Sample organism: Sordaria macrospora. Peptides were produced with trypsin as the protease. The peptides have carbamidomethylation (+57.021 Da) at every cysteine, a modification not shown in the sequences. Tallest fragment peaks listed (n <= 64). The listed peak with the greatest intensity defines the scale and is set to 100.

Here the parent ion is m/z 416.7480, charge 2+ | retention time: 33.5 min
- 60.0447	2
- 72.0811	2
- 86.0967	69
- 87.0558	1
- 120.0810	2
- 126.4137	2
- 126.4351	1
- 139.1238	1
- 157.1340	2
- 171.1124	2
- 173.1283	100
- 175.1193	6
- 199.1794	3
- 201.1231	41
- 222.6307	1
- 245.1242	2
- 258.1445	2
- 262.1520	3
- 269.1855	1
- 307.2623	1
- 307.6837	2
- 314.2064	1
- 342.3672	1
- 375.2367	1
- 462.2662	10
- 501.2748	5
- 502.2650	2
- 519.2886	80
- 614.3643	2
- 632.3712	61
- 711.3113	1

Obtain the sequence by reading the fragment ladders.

Precursor m/z = 416.7480, charge = 2+, neutral mass = 831.481 Da.

Beginning at water plus a proton (19.018), read the y ions from the C-terminus:
y1 175.1193: +156.1015 = R
y2 262.1520: +87.0327 = S
y3 375.2367: +113.0847 = L/I
y4 462.2662: +87.0295 = S
y5 519.2886: +57.0224 = G
y6 632.3712: +113.0826 = L/I
Intact peptide (MH+) less the final y ion: 200.12 = possibly L/I + S, or T + V

b series, N-terminal end first, starting from the mass of a proton (1.007):
b2 201.1231: +200.1158 = possibly L/I + S, or T + V
b3 314.2064: +113.0833 = L/I

The steps fix [200.1158 Da]LGSLSR, where a mass stands for residues that they leave open. Each L may be isoleucine.

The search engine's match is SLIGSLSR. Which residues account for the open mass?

SL accounts for the 200.1158 gap (calc. 200.116).
Its calculated mass is 831.481 Da, and the precursor gives 831.481.

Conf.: very strong
Peak assignments:
60.0447,a1
86.0967,immonium L/I
171.1124,int IG
173.1283,a2
175.1193,y1
201.1231,b2
222.6307,y4-H2O 2+
245.1242,y2-NH3
258.1445,int IGS
262.1520,y2
307.6837,y6-H2O 2+
314.2064,b3
375.2367,y3
462.2662,y4
501.2748,y5-H2O
502.2650,y5-NH3
519.2886,y5
614.3643,y6-H2O
632.3712,y6